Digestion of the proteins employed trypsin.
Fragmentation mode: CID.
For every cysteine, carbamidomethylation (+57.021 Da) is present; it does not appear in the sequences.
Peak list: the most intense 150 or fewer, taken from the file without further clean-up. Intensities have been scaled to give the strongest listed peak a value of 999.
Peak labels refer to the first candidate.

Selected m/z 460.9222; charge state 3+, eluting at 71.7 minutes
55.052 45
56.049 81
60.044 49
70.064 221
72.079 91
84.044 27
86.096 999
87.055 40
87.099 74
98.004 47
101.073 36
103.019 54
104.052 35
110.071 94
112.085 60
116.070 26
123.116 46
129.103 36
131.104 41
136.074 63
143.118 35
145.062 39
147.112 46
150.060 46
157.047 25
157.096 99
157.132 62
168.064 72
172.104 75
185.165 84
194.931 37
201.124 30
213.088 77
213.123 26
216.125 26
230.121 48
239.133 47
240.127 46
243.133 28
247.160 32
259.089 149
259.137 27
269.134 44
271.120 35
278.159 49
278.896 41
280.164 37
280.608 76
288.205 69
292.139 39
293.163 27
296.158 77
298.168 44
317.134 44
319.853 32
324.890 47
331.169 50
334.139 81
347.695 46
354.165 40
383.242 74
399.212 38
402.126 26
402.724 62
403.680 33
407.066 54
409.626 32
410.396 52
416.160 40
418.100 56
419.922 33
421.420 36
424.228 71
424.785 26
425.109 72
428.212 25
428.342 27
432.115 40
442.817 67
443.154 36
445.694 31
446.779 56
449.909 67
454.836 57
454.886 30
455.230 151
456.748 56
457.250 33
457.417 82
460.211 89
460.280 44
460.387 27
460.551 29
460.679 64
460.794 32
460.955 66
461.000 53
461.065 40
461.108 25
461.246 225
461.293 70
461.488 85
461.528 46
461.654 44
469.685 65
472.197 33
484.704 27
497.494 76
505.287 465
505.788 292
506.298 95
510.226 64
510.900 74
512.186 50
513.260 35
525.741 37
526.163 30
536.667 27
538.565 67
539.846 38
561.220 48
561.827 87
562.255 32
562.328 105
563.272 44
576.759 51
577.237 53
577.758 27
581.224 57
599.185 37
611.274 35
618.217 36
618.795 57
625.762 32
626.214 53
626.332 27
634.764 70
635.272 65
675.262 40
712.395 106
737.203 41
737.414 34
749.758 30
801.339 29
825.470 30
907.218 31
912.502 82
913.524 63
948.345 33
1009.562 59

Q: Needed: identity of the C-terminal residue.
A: K, lysine.

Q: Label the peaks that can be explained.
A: {"147.11": "y1", "383.24": "y3", "712.40": "y6", "825.47": "y7", "912.50": "y8", "1009.56": "y9", "505.29": "y9^2", "561.83": "y10^2", "259.09": "b2", "129.10": "y1-H2O", "347.70": "y6-H2O^2", "354.17": "b3-H2O", "455.23": "precursor-NH3^3", "60.04": "immonium S", "70.06": "immonium P", "72.08": "immonium V", "84.04": "immonium E-H2O", "86.10": "immonium L/I", "110.07": "immonium H", "87.10": "immonium L/I+i", "505.79": "y9^2+i", "562.33": "y10^2+i"}

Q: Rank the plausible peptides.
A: EELPSLESLVHK
Reliability: probable

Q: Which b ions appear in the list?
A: b2.

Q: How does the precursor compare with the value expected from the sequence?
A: The deviation from the calculated m/z of 460.9172 is +10.9 ppm.

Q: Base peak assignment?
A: At m/z 86.096: immonium L/I, corresponding to the immonium ion of leucine or isoleucine.